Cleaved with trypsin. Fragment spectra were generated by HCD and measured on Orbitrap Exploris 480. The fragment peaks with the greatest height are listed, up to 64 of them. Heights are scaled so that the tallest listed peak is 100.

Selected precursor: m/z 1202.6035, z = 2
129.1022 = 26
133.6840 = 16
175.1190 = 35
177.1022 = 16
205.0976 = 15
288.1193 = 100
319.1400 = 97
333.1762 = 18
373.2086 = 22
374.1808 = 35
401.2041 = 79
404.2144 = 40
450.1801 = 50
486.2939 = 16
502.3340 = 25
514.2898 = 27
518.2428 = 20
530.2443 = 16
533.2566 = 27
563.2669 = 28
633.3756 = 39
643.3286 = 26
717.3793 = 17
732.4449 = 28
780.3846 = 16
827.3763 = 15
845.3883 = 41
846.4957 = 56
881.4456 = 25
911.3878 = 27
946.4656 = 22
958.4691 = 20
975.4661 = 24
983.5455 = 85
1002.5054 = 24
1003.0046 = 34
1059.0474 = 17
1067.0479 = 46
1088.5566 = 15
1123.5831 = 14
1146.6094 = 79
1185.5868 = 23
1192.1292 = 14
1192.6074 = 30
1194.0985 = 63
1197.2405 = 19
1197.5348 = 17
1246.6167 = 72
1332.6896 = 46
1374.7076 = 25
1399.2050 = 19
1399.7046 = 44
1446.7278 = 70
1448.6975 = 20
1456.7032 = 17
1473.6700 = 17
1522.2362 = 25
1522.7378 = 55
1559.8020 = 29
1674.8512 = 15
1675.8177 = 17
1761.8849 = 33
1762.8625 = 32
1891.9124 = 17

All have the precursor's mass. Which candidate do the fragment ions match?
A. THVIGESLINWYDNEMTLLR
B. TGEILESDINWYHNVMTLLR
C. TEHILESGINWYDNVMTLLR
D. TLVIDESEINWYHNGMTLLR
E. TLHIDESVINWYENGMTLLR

B, peptide TGEILESDINWYHNVMTLLR. Count of matched b and y ions: 3 for A, 22 for B, 5 for C, 3 for D and 3 for E.

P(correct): 0.99
Peaks accounted for: y1 at 175.12, b3 at 288.12, a4 at 373.21, b4 at 401.20, a5 at 486.29, y4 at 502.33, b5 at 514.29, y5 at 633.38, b6 at 643.33, y6 at 732.44, b8-H2O at 827.38, b8 at 845.39, y7 at 846.50, y14++ at 881.45, b9 at 958.47, y8 at 983.55, y16++ at 1002.51, y16++ M+1 at 1003.00, y17++ at 1059.05, y18++ at 1123.58, y9 at 1146.61, precursor-NH3++ at 1194.10, y10 at 1332.69, y11 at 1446.73, y12 at 1559.80, y13 at 1674.85, y14 at 1761.88
Probably co-isolated: GFNMIMDGELDHLPESAFNLKGTIEEAIEAGEK (3+, m/z 1202.58): b2 at 205.10, b3 at 319.14, y3 at 333.18, y4 at 404.21, b4 at 450.18, y5 at 533.26, b5 at 563.27, y7 at 717.38, y9 at 975.47, y12 at 1246.62, y13 at 1374.71